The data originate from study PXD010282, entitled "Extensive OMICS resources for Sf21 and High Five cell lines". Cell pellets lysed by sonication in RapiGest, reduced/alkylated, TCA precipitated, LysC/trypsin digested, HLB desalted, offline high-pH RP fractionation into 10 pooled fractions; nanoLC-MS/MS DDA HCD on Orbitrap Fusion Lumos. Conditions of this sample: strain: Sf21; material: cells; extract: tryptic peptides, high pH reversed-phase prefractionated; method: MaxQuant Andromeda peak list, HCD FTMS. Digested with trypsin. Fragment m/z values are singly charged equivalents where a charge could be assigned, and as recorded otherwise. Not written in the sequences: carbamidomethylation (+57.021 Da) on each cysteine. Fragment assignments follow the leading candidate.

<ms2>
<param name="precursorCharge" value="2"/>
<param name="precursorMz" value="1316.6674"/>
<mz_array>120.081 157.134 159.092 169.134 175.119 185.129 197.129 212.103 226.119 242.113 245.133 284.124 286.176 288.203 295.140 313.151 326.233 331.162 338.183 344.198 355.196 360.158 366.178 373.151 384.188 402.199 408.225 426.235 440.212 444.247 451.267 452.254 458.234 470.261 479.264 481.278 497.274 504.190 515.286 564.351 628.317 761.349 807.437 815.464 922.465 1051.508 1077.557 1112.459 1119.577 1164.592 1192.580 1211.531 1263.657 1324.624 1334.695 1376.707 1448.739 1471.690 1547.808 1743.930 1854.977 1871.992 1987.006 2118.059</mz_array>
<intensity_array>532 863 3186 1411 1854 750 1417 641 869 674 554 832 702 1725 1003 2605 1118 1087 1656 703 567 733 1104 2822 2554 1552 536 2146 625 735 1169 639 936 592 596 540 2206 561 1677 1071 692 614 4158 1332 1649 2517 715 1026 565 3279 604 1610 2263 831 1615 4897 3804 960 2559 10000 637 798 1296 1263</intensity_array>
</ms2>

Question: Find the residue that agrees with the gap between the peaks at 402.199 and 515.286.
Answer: The interval measures 113.087 and matches leucine or isoleucine (L/I), residue mass 113.084.

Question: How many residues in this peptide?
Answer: It contains 24 residues.

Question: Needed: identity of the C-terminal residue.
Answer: R = arginine.

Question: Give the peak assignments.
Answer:
y1 +R 175.119
y2 +Y 338.183
y3 +I 451.267
y4 +I 564.351
y6 +NE 807.437
y7 +D 922.465
y8 +E 1051.508
y9 +I 1164.592
y10 +V 1263.657
y11 +A 1334.695
y12 +N 1448.739
y13 +V 1547.808
y15 +PV 1743.930
y16 +Q 1871.992
y17 +D 1987.006
y18 +M 2118.059
b4 331.162
b5 +A 402.199
b6 +L 515.286
b8 +MD 761.349
y16-NH3 1854.977
b3-H2O 212.103
b4-H2O 313.151
b5-H2O 384.188
b6-H2O 497.274
b7-H2O 628.317
AL-CO internal 157.134
PV-CO internal 169.134
AL internal 185.129
PV internal 197.129
QP internal 226.119
LM internal 245.133
TAL internal 286.176
LMD internal 360.158
DQPV internal 440.212
NEII internal 470.261
PVVNA internal 481.278

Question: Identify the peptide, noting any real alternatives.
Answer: ASATALMDQPVVNAVIEDNEIIYR
Match confidence: 99%

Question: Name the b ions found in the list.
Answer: b4, b5, b6 and b8.

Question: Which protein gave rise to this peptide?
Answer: Dihydrolipoyllysine-residue succinyltransferase component of 2-oxoglutarate dehydrogenase complex, mitochondrial (LOC118278521, A0A9R0DHN7, Spodoptera frugiperda), residues 305 to 328; it is shared, with other genes numbering 1.